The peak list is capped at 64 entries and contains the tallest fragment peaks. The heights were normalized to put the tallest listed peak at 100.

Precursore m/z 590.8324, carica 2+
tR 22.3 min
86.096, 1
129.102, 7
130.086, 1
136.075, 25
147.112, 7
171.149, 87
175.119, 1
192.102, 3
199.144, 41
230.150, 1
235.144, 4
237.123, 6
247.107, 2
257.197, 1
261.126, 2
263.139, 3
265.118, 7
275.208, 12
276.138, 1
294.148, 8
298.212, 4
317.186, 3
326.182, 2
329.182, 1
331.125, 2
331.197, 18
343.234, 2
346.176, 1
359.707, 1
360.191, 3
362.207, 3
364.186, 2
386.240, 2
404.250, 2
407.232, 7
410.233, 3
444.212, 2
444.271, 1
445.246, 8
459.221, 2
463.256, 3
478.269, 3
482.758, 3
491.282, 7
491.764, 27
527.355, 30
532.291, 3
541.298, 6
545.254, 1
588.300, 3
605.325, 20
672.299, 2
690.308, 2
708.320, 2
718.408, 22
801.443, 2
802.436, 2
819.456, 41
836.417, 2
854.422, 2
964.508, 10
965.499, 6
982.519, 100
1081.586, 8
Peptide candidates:
1. VVYTINSEKK	0.99
Modified residues: none
Chemical formula: C53H89N13O17
Precursor mass error: +0.3 ppm
Bond coverage: 9 of 9
Order not fixed by the main ion series: none
Fragment annotation:
- imm L/I, 86.096
- y1-H2O, 129.102
- y1-NH3, 130.086
- imm Y, 136.075
- y1, 147.112
- a2, 171.149
- b2, 199.144
- int VY-CO, 235.144
- int YT-CO, 237.123
- int YT-H2O, 247.107
- y2-H2O, 257.197
- int VY, 263.139
- int YT, 265.118
- y2, 275.208
- int TIN, 329.182
- int NSE, 331.125
- int VYT-H2O, 346.176
- y6++, 359.707
- b3, 362.207
- int VYT, 364.186
- y3-H2O, 386.240
- y3, 404.250
- y7++, 410.233
- int INSE, 444.212
- b4-H2O, 445.246
- int NSEK, 459.221
- b4, 463.256
- y8-H2O++, 482.758
- y4, 491.282
- y8++, 491.764
- y9-H2O++, 532.291
- y9++, 541.298
- y5-NH3, 588.300
- y5, 605.325
- y6, 718.408
- y7-H2O, 801.443
- y7-NH3, 802.436
- y7, 819.456
- y8-H2O, 964.508
- y8-NH3, 965.499
- y8, 982.519
- y9, 1081.586

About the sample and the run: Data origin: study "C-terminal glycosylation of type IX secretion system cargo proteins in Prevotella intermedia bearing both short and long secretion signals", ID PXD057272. Source species: Prevotella intermedia ATCC 25611 = DSM 20706. The study characterises C-terminal glycosylation and signal cleavage of type IX secretion system cargo proteins in Prevotella intermedia, which carry short or long C-terminal signal domains. Membrane and outer membrane vesicle fractions were partially deglycosylated, separated by SDS-PAGE into gel segments and analysed by LC-MS/MS; culture fluid proteins below 10 kDa were analysed to locate cleavage sites. Conditions of this sample: strain: ATCC 25611; medium: brain-heart infusion and tryptic soy broth with hemin, vitamin K and cysteine; time: 24 h growth. The proteins underwent trypsin digestion. Instrument: Orbitrap Fusion Lumos.